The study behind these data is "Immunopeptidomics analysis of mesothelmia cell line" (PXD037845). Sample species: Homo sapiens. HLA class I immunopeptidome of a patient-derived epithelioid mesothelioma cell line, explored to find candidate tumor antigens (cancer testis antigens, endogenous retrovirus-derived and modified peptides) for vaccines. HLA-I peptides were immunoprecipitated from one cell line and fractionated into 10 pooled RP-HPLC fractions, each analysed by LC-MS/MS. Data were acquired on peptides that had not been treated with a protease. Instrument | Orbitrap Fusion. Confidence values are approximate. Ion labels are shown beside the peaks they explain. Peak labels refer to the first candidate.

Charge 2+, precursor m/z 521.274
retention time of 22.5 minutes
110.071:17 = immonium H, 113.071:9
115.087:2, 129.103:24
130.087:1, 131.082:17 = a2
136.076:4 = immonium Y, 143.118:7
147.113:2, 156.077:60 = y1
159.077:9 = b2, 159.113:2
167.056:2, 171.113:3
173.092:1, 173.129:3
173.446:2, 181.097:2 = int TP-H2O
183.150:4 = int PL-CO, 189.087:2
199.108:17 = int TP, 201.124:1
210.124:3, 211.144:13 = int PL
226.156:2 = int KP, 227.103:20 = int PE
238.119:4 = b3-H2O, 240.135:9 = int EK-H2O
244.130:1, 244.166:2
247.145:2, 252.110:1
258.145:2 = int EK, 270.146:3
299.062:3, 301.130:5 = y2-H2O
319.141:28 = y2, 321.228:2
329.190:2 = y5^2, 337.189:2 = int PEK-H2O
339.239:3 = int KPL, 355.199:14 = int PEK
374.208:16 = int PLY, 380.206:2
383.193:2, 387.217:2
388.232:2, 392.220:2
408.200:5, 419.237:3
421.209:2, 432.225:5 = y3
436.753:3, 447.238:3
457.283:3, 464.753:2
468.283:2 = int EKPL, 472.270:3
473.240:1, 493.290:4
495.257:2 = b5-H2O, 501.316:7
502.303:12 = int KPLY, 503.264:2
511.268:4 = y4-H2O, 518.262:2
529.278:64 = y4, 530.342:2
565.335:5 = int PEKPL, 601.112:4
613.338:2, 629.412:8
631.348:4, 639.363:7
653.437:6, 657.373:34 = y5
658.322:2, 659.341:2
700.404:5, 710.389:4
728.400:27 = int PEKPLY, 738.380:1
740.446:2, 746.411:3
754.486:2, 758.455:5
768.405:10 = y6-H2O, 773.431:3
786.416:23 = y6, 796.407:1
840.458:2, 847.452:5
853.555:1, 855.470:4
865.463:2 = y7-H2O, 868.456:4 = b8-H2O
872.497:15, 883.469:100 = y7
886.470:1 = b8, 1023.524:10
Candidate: GTPEKPLYH (99%)
Modifications: none
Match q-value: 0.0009
Organism: Homo sapiens
Observed mass: 1040.533 Da
Likely co-fragmented peptide: AVNEKINRV [z=2] - b2 171.113, y3 388.232, y4 501.316, y5 629.412, y6 758.455, y7 872.497